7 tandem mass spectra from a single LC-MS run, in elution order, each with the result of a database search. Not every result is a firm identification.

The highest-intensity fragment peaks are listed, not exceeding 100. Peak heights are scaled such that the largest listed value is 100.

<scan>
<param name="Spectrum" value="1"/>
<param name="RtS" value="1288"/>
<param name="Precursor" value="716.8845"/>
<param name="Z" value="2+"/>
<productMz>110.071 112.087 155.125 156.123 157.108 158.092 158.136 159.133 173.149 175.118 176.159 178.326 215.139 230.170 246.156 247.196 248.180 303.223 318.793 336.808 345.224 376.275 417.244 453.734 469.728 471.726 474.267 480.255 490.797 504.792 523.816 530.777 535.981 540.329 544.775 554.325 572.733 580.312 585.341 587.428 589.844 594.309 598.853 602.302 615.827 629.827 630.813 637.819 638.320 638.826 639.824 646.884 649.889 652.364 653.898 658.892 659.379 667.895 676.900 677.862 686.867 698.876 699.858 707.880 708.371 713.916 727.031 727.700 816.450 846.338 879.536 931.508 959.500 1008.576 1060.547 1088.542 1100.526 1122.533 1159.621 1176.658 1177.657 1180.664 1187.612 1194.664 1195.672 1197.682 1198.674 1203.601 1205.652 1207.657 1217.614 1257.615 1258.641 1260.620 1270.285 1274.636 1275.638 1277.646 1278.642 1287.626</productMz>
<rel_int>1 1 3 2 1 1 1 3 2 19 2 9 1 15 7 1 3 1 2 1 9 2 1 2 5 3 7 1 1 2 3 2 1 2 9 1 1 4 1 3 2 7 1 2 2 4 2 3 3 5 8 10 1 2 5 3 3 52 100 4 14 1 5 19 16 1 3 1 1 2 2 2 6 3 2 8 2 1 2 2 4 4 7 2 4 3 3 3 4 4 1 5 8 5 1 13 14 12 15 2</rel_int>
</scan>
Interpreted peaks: 175.118 = y1; 246.156 = y2; 345.224 = y3; 474.267 = y4; 846.338 = y6; 587.428 = b1; 959.500 = b3; 1088.542 = b4; 544.775 = b4++; 1187.612 = b5; 594.309 = b5++; 1258.641 = b6; 629.827 = b6++; 157.108 = y1-H2O; 158.092 = y1-NH3; 931.508 = a3; 1060.547 = a4; 1159.621 = a5; 667.895 = precursor-H3PO4++; 707.880 = precursor-H2O++; 708.371 = precursor-NH3++; 112.087 = Imm-R-NH3; 230.170 = tag ion
Putative peptide: [TMT6plex]-K[TMT6plex]Y[Phospho]EEVAR
ID confidence: confident
Alternatives: none
Precursor error: +1.1 ppm; Backbone bonds with an ion: 5 of 6; Precursor neutral mass: 1431.754 Da

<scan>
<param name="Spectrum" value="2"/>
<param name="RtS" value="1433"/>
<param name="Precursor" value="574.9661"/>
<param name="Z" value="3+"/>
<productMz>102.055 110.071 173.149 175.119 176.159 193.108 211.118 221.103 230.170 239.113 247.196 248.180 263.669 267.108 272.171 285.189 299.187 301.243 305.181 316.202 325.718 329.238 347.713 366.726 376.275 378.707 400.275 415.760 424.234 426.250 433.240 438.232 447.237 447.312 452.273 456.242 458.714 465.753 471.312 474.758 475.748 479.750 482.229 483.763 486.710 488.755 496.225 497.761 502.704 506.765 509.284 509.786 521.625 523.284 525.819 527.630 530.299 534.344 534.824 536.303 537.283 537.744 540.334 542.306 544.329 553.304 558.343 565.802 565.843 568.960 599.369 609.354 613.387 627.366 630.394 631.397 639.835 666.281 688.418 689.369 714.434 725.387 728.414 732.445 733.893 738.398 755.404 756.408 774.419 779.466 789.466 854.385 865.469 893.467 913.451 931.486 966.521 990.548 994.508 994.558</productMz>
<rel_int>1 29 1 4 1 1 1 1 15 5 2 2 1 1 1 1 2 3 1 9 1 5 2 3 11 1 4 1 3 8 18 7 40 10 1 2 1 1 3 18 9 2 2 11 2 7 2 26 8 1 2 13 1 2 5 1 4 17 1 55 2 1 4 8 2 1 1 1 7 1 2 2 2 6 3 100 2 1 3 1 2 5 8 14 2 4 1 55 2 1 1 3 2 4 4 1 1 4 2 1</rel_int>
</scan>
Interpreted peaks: 376.275 = y1; 447.312 = y2; 534.344 = y3; 631.397 = y4; 316.202 = y4++; 732.445 = y5; 366.726 = y5++; 329.238 = b1; 400.275 = b2; 471.312 = b3; 558.343 = b4; 854.385 = b6; 496.225 = b7++; 613.387 = y4-H2O; 714.434 = y5-H2O; 426.250 = y6-H2O++; 540.334 = b4-H2O; 627.366 = b5-H3PO4; 756.408 = b6-H3PO4; 893.467 = b7-H3PO4; 447.237 = b7-H3PO4++; 994.508 = b8-H3PO4; 497.761 = b8-H3PO4++; 537.744 = b8-H2O++; 301.243 = a1; 542.306 = precursor-H3PO4+++; 568.960 = precursor-H2O+++; 211.118 = HT-CO internal; 221.103 = HT-H2O internal; 239.113 = HT internal; 267.108 = EH internal; 102.055 = Imm-E; 110.071 = Imm-H; 230.170 = tag ion
Putative peptide: [TMT6plex]-VAASS[Phospho]EHTPSAK[TMT6plex]
ID confidence: probable
Alternatives: [TMT6plex]-VAAS[Phospho]SEHTPSAK[TMT6plex] [unlikely]
Precursor error: +0.6 ppm; Backbone bonds with an ion: 10 of 11; Protein match: Fibronectin type III domain-containing protein 1 (Fndc1, A0A6I8MWX0); Taxon: Mus musculus; Precursor neutral mass: 1721.876 Da

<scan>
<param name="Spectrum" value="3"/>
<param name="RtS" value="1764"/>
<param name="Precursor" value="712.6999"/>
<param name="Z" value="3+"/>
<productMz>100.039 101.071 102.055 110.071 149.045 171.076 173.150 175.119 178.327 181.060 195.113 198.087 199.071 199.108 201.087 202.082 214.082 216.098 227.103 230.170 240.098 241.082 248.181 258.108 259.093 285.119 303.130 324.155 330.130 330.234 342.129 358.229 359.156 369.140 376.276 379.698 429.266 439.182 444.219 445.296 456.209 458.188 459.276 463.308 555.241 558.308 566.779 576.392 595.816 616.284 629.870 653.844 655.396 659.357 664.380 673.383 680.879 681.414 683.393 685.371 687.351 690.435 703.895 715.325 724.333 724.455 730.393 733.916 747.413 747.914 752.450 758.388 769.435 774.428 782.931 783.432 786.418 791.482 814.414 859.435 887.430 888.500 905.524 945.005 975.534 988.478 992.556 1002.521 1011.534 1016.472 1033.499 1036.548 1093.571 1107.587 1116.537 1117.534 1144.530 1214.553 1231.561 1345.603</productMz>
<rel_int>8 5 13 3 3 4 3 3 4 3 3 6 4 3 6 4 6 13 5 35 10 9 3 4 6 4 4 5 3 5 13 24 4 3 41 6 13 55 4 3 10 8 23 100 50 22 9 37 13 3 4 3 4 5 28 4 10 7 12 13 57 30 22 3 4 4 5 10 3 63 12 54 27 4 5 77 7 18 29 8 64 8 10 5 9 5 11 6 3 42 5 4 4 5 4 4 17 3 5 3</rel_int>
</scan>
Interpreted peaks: 376.276 = y1; 463.308 = y2; 576.392 = y3; 690.435 = y4; 791.482 = y5; 905.524 = y6; 992.556 = y7; 358.229 = b1; 429.266 = b2; 558.308 = b3; 687.351 = b4; 758.388 = b5; 887.430 = b6; 1016.472 = b7; 1144.530 = b8; 1231.561 = b9; 1345.603 = b10; 445.296 = y2-H2O; 888.500 = y6-NH3; 975.534 = y7-NH3; 330.234 = a1; 659.357 = a4; 730.393 = a5; 859.435 = a6; 988.478 = a7; 1116.537 = a8; 198.087 = QS-H2O internal; 201.087 = AE internal; 202.082 = SN internal; 216.098 = QS internal; 240.098 = EQ-H2O internal; 241.082 = EE-H2O internal; 258.108 = EQ internal; 259.093 = EE internal; 285.119 = SNT-H2O internal; 303.130 = SNT internal; 330.130 = AEE internal; 458.188 = AEEQ internal; 101.071 = Imm-Q; 102.055 = Imm-E; 230.170 = tag ion; 1117.534 = a8 M+1
Putative peptide: [TMT6plex]-QAEEAEEQSNTNLSK[TMT6plex]
ID confidence: confident
Alternatives: none
Precursor error: +1.4 ppm; Backbone bonds with an ion: 14 of 14; Protein match: Myosin-2 (Myh2, G3UW82); Taxon: Mus musculus; Precursor neutral mass: 2135.078 Da

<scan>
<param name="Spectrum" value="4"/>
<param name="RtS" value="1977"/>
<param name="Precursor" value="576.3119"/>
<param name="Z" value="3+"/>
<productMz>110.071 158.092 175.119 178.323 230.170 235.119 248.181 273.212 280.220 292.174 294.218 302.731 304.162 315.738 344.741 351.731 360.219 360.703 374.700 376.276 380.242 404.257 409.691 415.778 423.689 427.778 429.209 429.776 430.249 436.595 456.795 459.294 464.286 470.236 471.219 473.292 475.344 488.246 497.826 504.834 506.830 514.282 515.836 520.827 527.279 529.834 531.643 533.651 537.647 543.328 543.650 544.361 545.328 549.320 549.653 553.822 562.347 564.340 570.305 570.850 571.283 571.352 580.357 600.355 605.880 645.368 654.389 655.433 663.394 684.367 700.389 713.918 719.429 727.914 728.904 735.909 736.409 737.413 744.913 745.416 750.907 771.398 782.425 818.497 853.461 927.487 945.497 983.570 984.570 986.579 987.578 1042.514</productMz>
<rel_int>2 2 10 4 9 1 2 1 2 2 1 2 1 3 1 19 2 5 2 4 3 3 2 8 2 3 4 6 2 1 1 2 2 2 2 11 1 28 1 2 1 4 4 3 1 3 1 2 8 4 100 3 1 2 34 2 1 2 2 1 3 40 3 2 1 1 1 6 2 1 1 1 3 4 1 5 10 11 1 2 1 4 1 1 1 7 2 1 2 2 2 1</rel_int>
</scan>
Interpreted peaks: 175.119 = y1; 304.162 = y2; 488.246 = y4; 294.218 = b1++; 351.731 = b2++; 380.242 = b3++; 429.776 = b4++; 473.292 = b5++; 529.834 = b6++; 158.092 = y1-NH3; 470.236 = y4-H2O; 471.219 = y4-NH3; 571.283 = y5-H3PO4; 684.367 = y6-H3PO4; 771.398 = y7-H3PO4; 927.487 = y9-H3PO4; 1042.514 = y10-H3PO4; 464.286 = b5-H2O++; 520.827 = b6-H2O++; 571.352 = b7-H3PO4++; 663.394 = b9-H3PO4++; 727.914 = b10-H3PO4++; 543.650 = precursor-H3PO4+++; 570.305 = precursor-H2O+++; 230.170 = tag ion
Putative peptide: [TMT6plex]-K[TMT6plex]DGVSIT[Phospho]PSER
ID confidence: confident
Alternatives: none
Precursor error: +4.1 ppm; Backbone bonds with an ion: 9 of 10; Protein match: Titin (Ttn, A2ASS6); Taxon: Mus musculus; Precursor neutral mass: 1725.914 Da

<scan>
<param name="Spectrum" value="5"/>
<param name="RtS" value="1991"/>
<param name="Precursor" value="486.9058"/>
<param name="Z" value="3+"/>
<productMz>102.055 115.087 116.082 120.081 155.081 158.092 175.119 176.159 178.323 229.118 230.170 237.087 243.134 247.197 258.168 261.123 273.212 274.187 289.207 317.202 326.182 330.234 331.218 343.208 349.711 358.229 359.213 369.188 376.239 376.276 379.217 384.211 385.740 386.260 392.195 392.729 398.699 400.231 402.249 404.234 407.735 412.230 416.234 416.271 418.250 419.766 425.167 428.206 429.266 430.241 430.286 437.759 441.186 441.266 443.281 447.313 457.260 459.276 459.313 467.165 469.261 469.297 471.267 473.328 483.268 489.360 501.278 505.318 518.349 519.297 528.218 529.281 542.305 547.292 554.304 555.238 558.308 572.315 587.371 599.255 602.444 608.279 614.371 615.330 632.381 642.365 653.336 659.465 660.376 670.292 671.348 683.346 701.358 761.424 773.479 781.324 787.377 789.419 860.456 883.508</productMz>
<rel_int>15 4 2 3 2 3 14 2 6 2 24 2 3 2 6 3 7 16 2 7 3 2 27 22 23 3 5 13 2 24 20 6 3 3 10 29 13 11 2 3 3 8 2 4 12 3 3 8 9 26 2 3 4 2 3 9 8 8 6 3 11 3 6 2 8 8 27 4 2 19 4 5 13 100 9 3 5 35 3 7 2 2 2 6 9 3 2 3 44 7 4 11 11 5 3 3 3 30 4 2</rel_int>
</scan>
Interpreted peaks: 175.119 = y1; 274.187 = y2; 441.186 = y3; 528.218 = y4; 599.255 = y5; 670.292 = y6; 331.218 = b1; 418.250 = b2; 547.292 = b3; 660.376 = b4; 789.419 = b5; 860.456 = b6; 158.092 = y1-NH3; 343.208 = y3-H3PO4; 430.241 = y4-H3PO4; 501.278 = y5-H3PO4; 572.315 = y6-H3PO4; 701.358 = y7-H3PO4; 781.324 = y7-H2O; 529.281 = b3-H2O; 642.365 = b4-H2O; 519.297 = a3; 632.381 = a4; 761.424 = a5; 243.134 = EL internal; 102.055 = Imm-E; 230.170 = tag ion
Putative peptide: [TMT6plex]-TSELEAASS[Phospho]VR
ID confidence: confident
Alternatives: none
Precursor error: -0.7 ppm; Backbone bonds with an ion: 10 of 10; Protein match: Titin (Ttn, A2ASS6); Taxon: Mus musculus; Precursor neutral mass: 1457.696 Da

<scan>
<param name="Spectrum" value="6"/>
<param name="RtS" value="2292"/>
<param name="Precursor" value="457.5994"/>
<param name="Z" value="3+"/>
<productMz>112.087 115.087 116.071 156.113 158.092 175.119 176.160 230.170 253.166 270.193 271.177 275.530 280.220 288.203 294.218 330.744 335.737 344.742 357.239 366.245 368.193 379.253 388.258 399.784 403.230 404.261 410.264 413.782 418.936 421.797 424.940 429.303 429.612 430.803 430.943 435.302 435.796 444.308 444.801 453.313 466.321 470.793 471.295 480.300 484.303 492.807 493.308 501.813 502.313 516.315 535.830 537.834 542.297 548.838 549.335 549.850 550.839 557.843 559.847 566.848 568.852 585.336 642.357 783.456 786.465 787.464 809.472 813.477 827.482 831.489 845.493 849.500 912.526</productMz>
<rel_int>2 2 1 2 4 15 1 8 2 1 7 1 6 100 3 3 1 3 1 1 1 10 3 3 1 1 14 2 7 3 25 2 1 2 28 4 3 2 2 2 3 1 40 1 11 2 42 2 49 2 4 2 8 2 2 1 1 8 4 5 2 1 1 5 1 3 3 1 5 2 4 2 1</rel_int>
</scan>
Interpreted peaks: 175.119 = y1; 288.203 = y2; 403.230 = y3; 516.315 = y4; 294.218 = b1++; 344.742 = b2++; 542.297 = b5++; 158.092 = y1-NH3; 270.193 = y2-H2O; 271.177 = y2-NH3; 585.336 = y5-H3PO4; 335.737 = b2-H2O++; 379.253 = b3-H3PO4++; 435.796 = b4-H3PO4++; 493.308 = b5-H3PO4++; 549.850 = b6-H3PO4++; 827.482 = a3; 424.940 = precursor-H3PO4+++; 112.087 = Imm-R-NH3; 230.170 = tag ion
Putative peptide: [TMT6plex]-K[TMT6plex]TS[Phospho]LDLR
ID confidence: likely
Alternatives: [TMT6plex]-K[TMT6plex]T[Phospho]SLDLR [unlikely]
Protein match: Ankyrin repeat domain-containing protein 2 (Ankrd2, Q9WV06); Taxon: Mus musculus; Precursor neutral mass: 1369.776 Da

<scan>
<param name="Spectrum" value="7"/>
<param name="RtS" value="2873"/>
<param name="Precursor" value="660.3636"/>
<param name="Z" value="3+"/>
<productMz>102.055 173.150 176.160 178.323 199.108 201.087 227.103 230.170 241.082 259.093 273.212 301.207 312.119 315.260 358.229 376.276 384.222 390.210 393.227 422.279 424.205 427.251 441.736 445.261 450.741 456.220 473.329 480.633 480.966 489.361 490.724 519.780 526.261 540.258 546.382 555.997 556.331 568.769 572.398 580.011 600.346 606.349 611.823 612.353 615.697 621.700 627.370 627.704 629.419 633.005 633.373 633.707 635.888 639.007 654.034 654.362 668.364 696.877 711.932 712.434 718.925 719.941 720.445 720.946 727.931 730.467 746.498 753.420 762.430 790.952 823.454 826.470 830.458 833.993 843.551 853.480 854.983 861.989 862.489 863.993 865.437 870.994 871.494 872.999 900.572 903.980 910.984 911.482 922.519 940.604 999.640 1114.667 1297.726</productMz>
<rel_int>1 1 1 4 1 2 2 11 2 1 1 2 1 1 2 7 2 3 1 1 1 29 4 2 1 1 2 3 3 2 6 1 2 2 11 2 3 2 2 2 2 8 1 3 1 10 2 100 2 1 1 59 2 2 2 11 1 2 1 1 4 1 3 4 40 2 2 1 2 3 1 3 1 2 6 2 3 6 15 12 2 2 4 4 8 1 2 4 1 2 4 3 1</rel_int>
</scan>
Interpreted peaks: 376.276 = y1; 489.361 = y2; 546.382 = y3; 746.498 = y5; 843.551 = y6; 422.279 = y6++; 900.572 = y7; 999.640 = y8; 1114.667 = y9; 635.888 = y10++; 727.931 = y12++; 301.207 = b1; 358.229 = b2; 490.724 = b7++; 540.258 = b8++; 568.769 = b9++; 627.370 = y10-NH3++; 718.925 = y12-H2O++; 790.952 = y14-H3PO4++; 427.251 = b3-H3PO4; 384.222 = b6-H3PO4++; 424.205 = b6-H2O++; 441.736 = b7-H3PO4++; 519.780 = b9-H3PO4++; 611.823 = b11-H3PO4++; 668.364 = b12-H3PO4++; 696.877 = b13-H3PO4++; 753.420 = b14-H3PO4++; 273.212 = a1; 627.704 = precursor-H3PO4+++; 654.362 = precursor-H2O+++; 456.220 = PSRD internal; 230.170 = tag ion
Putative peptide: [TMT6plex]-AGS[Phospho]PSRDVGPSLGLK[TMT6plex]
ID confidence: likely
Alternatives: [TMT6plex]-AGSPS[Phospho]RDVGPSLGLK[TMT6plex] [unlikely]
Protein match: Partitioning defective 3 homolog (Pard3, Q99NH2); Taxon: Mus musculus; Precursor neutral mass: 1978.069 Da

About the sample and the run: Taxonomy: Mus musculus. Recorded for this sample: strain: C57BL/6J; material: quadriceps muscle; extract: TiO2 phosphopeptide enrichment (acetyl-lysine flow-through); sex: male; mixed groups: young, aged, aged + Corylin, pooled reference. The proteins underwent trypsin digestion. Data acquired on Orbitrap Fusion Lumos.